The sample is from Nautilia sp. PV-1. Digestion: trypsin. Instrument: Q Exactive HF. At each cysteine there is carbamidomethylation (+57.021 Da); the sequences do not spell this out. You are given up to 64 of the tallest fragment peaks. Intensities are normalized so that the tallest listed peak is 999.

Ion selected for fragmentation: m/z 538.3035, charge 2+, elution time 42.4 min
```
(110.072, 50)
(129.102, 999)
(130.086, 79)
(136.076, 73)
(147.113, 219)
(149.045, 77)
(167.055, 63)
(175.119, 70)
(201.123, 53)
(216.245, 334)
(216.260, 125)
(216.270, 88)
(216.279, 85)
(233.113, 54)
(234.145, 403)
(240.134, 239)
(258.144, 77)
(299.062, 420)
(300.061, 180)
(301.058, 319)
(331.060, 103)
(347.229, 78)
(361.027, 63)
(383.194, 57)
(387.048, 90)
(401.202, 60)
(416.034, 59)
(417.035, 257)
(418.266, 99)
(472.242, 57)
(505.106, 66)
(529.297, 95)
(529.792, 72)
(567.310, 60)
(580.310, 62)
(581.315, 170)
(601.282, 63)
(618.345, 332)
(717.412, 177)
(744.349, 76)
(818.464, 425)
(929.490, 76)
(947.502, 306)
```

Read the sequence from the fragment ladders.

The precursor has m/z 538.3035 and charge 2+, which gives a neutral mass of 1074.592 Da.

Take water plus a proton (19.018) as the start and read the y series from the C-terminus:
y1 147.113: +128.095 = K
y2 234.145: +87.032 = S
y3 347.229: +113.084 = L/I
y4 418.266: +71.037 = A
y6 618.345: +200.079 = a mass that would fit A + E
y7 717.412: +99.067 = V
y8 818.464: +101.052 = T
y9 947.502: +129.038 = E
Step from the last y ion to MH+: 128.10 = K

b ladder (N-terminus first), start = proton (1.007):
b2 258.144: +257.137 = a mass that would fit E + K, or R + T
b ion 529.297: +271.153 = an open gap
b ion 929.490: +400.193 = an open gap
From the final b ion to the whole peptide (MH+ minus water): 128.10 = K

Given the precursor mass, the b ion at 529.297 and the y ion at 618.345 break bonds that are 71.04 apart: A
Given the precursor mass, the b ion at 529.297 and the y ion at 418.266 break bonds that are 129.04 apart: E

Sequence matched: KETVAEALSK (theoretical mass 1074.592 Da). Note that the steps do not separate L from I.

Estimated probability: 0.99
What each peak is:
y1	147.113
y2	234.145
y3	347.229
y4	418.266
y6	618.345
y7	717.412
y8	818.464
y9	947.502
b2	258.144
b5	529.297
b9	929.490
y1-H2O	129.102
y1-NH3	130.086
b2-H2O	240.134
prec-NH3(2+)	529.792
ETVA internal	401.202